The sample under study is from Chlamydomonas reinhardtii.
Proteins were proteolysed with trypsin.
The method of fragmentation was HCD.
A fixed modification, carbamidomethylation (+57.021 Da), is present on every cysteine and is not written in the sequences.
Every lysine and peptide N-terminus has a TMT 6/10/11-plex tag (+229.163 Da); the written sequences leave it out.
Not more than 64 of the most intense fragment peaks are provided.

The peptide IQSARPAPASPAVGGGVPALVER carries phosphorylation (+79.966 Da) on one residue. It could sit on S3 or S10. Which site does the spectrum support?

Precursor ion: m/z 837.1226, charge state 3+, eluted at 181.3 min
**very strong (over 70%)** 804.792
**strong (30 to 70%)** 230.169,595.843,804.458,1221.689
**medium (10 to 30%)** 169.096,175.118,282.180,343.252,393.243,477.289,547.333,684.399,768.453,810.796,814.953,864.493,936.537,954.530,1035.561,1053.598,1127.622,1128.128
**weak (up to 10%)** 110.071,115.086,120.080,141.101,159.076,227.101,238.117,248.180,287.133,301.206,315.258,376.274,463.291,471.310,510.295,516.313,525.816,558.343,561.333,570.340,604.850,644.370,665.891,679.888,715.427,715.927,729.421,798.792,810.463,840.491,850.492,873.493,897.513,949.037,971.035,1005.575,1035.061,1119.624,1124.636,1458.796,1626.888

S10, not S3, is consistent with b5²⁺ at 393.243, b7²⁺ at 477.289 and b9²⁺ at 561.333. The residue carrying it is S10: IQSARPAPAS(+79.97)PAVGGGVPALVER.

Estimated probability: 99%
Peak annotations:
precursor-H3PO4³⁺ isotope: 804.792
b10-H3PO4²⁺: 595.843
precursor-H3PO4³⁺: 804.458
tag ion: 230.169
y13: 1221.689
y1: 175.118
y10: 954.530
b1: 343.252
y6: 684.399
b16-H3PO4²⁺: 814.953
int PA: 169.096
b7-NH3: 936.537
b5²⁺: 393.243
b5-NH3: 768.453
b17-H3PO4²⁺: 864.493
b7²⁺: 477.289
y11: 1053.598
y22-H3PO4²⁺ isotope: 1035.561
int PAL: 282.180
b12-H3PO4²⁺: 679.888
y18-H3PO4: 1626.888
int PA-CO: 141.101
y21-H3PO4²⁺: 971.035
y22-H3PO4²⁺: 1035.061
a1: 315.258
b2: 471.310
y9: 897.513
b9²⁺: 561.333
b11-H3PO4²⁺: 644.370
b8²⁺: 525.816
y8: 840.491
b13-H3PO4²⁺: 729.421
y16-H3PO4: 1458.796
y2-NH3: 287.133
b3: 558.343
y12: 1124.636
y4: 516.313
int SA: 159.076